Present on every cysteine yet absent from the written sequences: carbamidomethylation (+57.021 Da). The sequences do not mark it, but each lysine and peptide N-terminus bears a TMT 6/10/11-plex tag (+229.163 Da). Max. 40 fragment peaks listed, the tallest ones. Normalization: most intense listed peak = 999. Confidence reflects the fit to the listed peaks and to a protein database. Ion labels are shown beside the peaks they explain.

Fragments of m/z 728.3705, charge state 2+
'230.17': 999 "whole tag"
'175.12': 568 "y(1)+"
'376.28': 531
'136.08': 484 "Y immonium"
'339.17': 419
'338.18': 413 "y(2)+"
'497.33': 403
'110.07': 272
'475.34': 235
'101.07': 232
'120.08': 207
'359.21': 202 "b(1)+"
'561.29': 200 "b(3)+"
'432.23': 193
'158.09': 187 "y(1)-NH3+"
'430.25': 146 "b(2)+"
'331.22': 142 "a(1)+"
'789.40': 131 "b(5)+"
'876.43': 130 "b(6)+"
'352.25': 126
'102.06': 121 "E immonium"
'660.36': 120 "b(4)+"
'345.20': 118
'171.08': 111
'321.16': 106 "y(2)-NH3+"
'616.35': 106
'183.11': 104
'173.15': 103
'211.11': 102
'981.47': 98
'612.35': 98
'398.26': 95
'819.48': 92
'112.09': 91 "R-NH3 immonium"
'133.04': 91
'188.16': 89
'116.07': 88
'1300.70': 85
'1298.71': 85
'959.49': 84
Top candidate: EAMVESIEYR
Reliability: near certain, 99%
Also possible: none in contention
Mods: only the fixed ones
Molecular formula: C60[13C]4H103N14[15N]O21S
Calculated monoisotopic mass: 1454.7278 Da
Precursor mass error: -0.9 ppm
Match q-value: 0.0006
From protein: Cytosolic phospholipase A2 (PLA2G4A, P47712)
Protein positions: 710-719
Organism: Homo sapiens
Stretches of unproven order: I7-E8

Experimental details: Sample origin: Homo sapiens. Cross-sectional case-control study comparing the corneal stroma proteome of eyes with low versus high myopia, using lenticules removed during small incision lenticule extraction surgery. Nine eyes per group were pooled into three mixtures per group, labelled with TMT and analysed together in one multiplex split into fractions; key proteins were validated by PRM. Proteins were proteolysed with trypsin. MS instrument: Q Exactive | fragmentation: HCD.